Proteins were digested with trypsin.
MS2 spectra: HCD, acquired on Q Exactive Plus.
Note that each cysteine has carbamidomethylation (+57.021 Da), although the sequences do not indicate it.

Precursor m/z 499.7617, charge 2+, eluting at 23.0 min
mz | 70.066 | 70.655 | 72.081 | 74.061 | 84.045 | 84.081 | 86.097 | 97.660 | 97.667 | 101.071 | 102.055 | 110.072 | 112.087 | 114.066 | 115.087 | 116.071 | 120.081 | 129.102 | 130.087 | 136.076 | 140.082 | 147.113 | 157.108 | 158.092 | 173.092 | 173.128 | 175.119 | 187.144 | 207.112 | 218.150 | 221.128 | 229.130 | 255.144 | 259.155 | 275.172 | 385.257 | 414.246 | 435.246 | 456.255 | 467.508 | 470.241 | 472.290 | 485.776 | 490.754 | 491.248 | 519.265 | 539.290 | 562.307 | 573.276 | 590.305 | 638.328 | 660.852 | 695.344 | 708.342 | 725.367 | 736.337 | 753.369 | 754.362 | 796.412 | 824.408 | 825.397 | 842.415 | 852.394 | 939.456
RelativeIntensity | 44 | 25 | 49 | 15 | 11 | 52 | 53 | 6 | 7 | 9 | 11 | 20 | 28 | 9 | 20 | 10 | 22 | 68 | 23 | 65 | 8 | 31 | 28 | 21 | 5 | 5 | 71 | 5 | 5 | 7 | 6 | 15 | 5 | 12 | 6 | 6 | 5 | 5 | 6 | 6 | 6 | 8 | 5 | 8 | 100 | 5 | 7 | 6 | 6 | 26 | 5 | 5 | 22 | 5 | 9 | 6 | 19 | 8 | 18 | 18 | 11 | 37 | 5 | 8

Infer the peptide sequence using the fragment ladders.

From precursor m/z 499.7617 and charge 2+, the neutral mass comes to 997.509 Da.

For the y series, read from the C-terminus and start from water plus a proton (19.018):
y1 175.119: +156.101 = R
y ion 638.328: +463.209 = a gap, left open
y ion 695.344: +57.016 = G
y ion 842.415: +147.071 = F
Delta (MH+ - last y): 156.10 = R

b ladder, starting at 1.007 for a proton, read from the N-terminus:
b ion 519.265: +518.258 = a gap, left open
b ion 590.305: +71.040 = A
b ion 753.369: +163.064 = Y
b ion 824.408: +71.039 = A
Last b -> MH+ - H2O (whole peptide): 156.10 = R

Between the cleavages of b 519.265 and y 638.328, by the precursor mass: 158.07 = tentatively A + S, or G + T, order unknown

Sequence with mass gaps: RFG(158.07 Da)AYAR.

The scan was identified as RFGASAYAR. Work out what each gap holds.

158.07 Da is AS, whose residues add up to 158.069.
Whole peptide: calculated 997.509 Da, measured 997.509.

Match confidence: very high
Annotated peaks: 112.087 is immonium R-NH3 | 120.081 is immonium F | 136.076 is immonium Y | 157.108 is y1-H2O+ | 158.092 is y1-NH3+ | 175.119 is y1+ | 229.130 is y2-NH3+ | 490.754 is precursor-H2O++ | 491.248 is precursor-NH3++ | 519.265 is b5+ | 562.307 is a6+ | 573.276 is b6-NH3+ | 590.305 is b6+ | 638.328 is y6+ | 695.344 is y7+ | 725.367 is a7+ | 736.337 is b7-NH3+ | 753.369 is b7+ | 796.412 is a8+ | 824.408 is b8+ | 825.397 is y8-NH3+ | 842.415 is y8+